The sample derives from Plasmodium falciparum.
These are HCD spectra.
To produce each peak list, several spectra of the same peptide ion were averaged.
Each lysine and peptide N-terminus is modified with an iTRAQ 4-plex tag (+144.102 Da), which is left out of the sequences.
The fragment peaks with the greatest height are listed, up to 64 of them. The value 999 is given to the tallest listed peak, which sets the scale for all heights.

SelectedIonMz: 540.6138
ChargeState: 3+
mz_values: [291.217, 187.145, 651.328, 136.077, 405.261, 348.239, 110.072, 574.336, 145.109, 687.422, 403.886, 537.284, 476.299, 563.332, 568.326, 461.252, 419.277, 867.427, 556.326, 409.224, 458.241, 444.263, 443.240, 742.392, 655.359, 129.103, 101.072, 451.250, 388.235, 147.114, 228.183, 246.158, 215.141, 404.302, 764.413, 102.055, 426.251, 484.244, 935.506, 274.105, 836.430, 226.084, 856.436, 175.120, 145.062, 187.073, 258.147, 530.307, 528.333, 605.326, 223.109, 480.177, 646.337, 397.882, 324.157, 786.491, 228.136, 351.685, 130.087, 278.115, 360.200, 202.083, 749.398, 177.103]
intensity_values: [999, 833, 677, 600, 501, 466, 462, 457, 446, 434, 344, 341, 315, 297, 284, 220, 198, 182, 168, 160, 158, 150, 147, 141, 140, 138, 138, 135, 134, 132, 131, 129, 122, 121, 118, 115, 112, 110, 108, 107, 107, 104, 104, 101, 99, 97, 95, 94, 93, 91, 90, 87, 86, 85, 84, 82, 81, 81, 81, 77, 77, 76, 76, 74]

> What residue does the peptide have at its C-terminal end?
K, that is, lysine.

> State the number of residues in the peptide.
11 residues.

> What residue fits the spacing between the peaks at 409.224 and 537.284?
A residue mass of 128.059, that of glutamine (Q), matches the observed gap of 128.060.

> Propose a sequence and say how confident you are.
TYQNINSSYNK, 0.99

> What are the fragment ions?
* 101.072 = immonium Q
* 136.077 = immonium Y
* 145.109 = whole tag
* 246.158 = b1
* 291.217 = y1
* 388.235 = y2-NH3
* 405.261 = y2
* 409.224 = b2
* 537.284 = b3
* 568.326 = y3
* 651.328 = b4
* 655.359 = y4
* 742.392 = y5
* 764.413 = b5
* 856.436 = y6

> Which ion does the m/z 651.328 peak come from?
m/z 651.328 is assigned as b4, that is, the first 4 residues (TYQN), charge 1+.

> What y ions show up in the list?
y1, y2, y3, y4, y5 and y6.